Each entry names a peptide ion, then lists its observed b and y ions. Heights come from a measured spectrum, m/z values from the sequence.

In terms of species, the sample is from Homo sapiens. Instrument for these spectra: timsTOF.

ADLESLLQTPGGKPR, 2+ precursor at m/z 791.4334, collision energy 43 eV
272.1717	5	y2+
300.1554	37	b3+
429.1980	60	b4+
457.2881	32	y4+
514.3096	23	y5+
516.2300	68	b5+
611.3624	58	y6+
629.3141	69	b6+
712.4100	24	y7+
742.3981	13	b7+
840.4686	46	y8+
953.5527	100	y9+
1066.6367	53	y10+
1153.6688	22	y11+
1282.7114	26	y12+
1395.7954	6	y13+

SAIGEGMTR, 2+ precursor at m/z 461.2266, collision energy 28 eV
407.2071	19	y3+
464.2286	26	y4+
593.2712	29	y5+
650.2927	100	y6+
763.3767	41	y7+

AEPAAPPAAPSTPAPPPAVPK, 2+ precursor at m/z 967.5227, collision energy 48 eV
440.2140	65	b5+
537.2667	42	b6+
608.3766	88	y6+
705.3566	32	b8+
705.4294	100	y7+
776.3937	87	b9+
974.5670	25	y10+
1494.8315	100	y16+

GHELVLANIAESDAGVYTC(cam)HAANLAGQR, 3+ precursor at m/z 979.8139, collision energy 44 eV
324.1302	23	b3+
360.1990	45	y3+
437.2143	45	b4+
536.2827	32	b5+
544.3202	13	y5+
599.7909	100	y11++
649.3668	37	b6+
658.3631	42	y6+
681.3226	36	y12++
720.4039	35	b7+
729.4002	30	y7+
800.4373	37	y8+
834.4468	51	b8+
947.5309	41	b9+
995.9554	60	y19++
1000.9728	68	b19++
1018.5680	38	b10+
1052.4974	49	y20++
1097.5269	42	y10+
1109.5189	41	y21++
1145.0375	60	y22++
1147.6106	52	b11+
1198.5746	43	y11+
1201.5795	63	y23++
1251.1138	52	y24++
1307.6558	77	y25++
1460.7063	36	y13+

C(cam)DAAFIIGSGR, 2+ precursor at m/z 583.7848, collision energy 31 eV
276.0649	40	b2+
347.1020	36	b3+
376.1939	53	y4+
418.1391	51	b4+
489.2780	49	y5+
565.2075	35	b5+
602.3621	87	y6+
678.2916	75	b6+
749.4304	100	y7+
820.4676	56	y8+
891.5047	7	y9+
1006.5316	12	y10+

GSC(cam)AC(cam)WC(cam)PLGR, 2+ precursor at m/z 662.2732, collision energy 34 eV
376.1285	35	b4+
442.2773	100	y4+
602.3079	41	y5+
788.3872	35	y6+
882.2692	13	b7+
948.4178	22	y7+
1019.4550	35	y8+

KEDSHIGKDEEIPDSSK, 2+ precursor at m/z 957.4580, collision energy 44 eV
321.1768	100	y3+
533.2566	48	y5+
597.2627	95	b5+
646.3406	78	y6+
710.3468	65	b6+
895.4632	57	b8+
904.4258	66	y8+
1019.4528	15	y9+
1204.5692	86	y11+
1381.6594	49	b12+